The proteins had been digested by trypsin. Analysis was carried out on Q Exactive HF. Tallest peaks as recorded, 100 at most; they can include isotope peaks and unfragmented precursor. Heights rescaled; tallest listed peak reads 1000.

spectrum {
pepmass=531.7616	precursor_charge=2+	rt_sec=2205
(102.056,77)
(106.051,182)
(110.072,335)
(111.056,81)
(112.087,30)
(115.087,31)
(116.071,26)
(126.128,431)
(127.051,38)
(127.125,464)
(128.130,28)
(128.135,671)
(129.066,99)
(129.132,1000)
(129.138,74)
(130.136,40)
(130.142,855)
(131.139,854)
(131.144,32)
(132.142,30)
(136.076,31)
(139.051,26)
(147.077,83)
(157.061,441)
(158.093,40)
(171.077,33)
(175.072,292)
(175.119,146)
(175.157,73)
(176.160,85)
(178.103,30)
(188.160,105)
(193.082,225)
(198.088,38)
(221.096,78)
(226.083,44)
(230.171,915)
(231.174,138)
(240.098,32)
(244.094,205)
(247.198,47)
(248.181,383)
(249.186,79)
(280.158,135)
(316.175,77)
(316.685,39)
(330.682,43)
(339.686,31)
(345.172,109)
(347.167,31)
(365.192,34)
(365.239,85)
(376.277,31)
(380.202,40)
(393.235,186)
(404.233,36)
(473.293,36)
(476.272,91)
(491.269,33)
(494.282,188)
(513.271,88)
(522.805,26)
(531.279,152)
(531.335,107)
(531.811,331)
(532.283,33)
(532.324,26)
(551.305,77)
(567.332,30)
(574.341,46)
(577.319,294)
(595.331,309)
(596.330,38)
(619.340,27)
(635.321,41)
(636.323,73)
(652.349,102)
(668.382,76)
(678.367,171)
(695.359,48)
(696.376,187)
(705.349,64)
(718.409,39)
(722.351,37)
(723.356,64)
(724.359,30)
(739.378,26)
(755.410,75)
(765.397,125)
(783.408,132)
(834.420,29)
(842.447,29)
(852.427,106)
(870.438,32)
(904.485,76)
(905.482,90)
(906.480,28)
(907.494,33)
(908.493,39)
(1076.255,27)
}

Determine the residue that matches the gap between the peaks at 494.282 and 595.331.
Between the peaks lies a gap of 101.049, matching threonine (T), for which the residue mass is 101.048.

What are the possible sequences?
{"[TMT6plex]-YTTTSSSS": 0.99}

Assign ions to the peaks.
* 106.051 = y1
* 126.128 = reporter ion
* 127.125 = reporter ion
* 128.130 = reporter ion
* 128.135 = reporter ion
* 129.132 = reporter ion
* 129.138 = reporter ion
* 130.136 = reporter ion
* 130.142 = reporter ion
* 131.139 = reporter ion
* 131.144 = reporter ion
* 132.142 = reporter ion+i
* 136.076 = imm(Y)
* 175.072 = y2-H2O
* 193.082 = y2
* 230.171 = cleaved tag
* 231.174 = cleaved tag+i
* 365.239 = a1
* 393.235 = b1
* 476.272 = b2-H2O
* 494.282 = b2
* 567.332 = a3
* 577.319 = b3-H2O
* 595.331 = b3
* 596.330 = b3+i
* 668.382 = a4
* 678.367 = b4-H2O
* 696.376 = b4
* 755.410 = a5
* 765.397 = b5-H2O
* 783.408 = b5
* 842.447 = a6
* 852.427 = b6-H2O
* 870.438 = b6

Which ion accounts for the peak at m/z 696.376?
The m/z 696.376 peak is b4, meaning the first 4 residues (YTTT), charge 1+.

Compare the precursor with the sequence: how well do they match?
Calculated m/z 531.7613 implies an error of +0.6 ppm.

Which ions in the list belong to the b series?
b1, b2, b3, b4, b5 and b6.

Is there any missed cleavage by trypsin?
It has none.